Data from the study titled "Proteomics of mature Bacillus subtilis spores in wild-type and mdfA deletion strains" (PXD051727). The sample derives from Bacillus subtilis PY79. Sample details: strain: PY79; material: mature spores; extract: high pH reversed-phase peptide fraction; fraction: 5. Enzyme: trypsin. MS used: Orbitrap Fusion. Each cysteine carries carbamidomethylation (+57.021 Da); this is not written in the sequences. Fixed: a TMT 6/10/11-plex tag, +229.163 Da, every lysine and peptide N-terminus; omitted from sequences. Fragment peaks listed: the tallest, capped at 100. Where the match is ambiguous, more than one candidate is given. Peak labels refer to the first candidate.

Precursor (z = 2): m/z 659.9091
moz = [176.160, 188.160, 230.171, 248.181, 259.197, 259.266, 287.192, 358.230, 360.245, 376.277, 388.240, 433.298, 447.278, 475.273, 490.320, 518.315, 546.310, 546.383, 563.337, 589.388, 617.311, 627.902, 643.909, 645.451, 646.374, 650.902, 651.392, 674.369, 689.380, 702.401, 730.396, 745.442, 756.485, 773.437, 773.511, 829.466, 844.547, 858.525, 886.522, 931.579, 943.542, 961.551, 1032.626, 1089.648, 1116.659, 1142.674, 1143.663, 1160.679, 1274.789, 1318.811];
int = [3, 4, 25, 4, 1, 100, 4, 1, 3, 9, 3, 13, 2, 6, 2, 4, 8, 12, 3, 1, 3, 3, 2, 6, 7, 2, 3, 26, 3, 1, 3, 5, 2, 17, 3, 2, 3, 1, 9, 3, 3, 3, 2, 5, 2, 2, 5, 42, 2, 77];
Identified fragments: y(1) 376.277; y(2) 433.298; y(3) 546.383; y(4) 645.451; y(5) 773.511; y(6) 844.547; y(7) 931.579; y(8) 1032.626; b(1) 287.192; b(2) 388.240; b(3) 475.273; b(4) 546.310; b(5) 674.369; b(6) 773.437; b(7) 886.522; b(8) 943.542; y(5)-NH3 756.485; a(1) 259.197; a(2) 360.245; a(3) 447.278; a(4) 518.315; a(5) 646.374; a(6) 745.442; a(7) 858.525; p-H2O++ 650.902; p-NH3++ 651.392; p 1318.811; cleaved tag 230.171
Candidate peptides:
  GTSAQVLGK: 99%
Calculated mass: 1317.8022 Da; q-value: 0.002; Residues whose order the peaks leave open: none